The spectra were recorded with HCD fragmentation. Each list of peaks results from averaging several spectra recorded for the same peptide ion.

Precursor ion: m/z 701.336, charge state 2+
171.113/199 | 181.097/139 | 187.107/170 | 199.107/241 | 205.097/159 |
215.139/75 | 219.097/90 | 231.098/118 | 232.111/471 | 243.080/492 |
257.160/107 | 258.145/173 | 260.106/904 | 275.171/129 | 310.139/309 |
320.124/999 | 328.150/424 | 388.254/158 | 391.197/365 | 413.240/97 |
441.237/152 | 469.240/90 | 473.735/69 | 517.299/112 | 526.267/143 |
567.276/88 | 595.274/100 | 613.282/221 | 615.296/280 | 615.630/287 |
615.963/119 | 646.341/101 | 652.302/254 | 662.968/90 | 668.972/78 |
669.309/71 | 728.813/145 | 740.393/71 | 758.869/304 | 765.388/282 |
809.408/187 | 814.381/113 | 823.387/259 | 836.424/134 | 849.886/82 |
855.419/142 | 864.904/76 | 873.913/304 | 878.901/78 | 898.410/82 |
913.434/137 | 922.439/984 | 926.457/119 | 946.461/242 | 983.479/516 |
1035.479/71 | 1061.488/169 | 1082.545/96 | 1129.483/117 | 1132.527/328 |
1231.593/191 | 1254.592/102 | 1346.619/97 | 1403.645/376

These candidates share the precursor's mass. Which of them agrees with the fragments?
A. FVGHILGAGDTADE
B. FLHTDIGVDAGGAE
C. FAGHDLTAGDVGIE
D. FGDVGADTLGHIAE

It's D: FGDVGADTLGHIAE.

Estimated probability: 99%
Interpreted peaks:
m/z 219.10: y2
m/z 469.24: y4
m/z 526.27: y5
m/z 740.39: y7
m/z 855.42: y8
m/z 926.46: y9
m/z 983.48: y10
m/z 1082.55: y11
m/z 205.10: b2
m/z 320.12: b3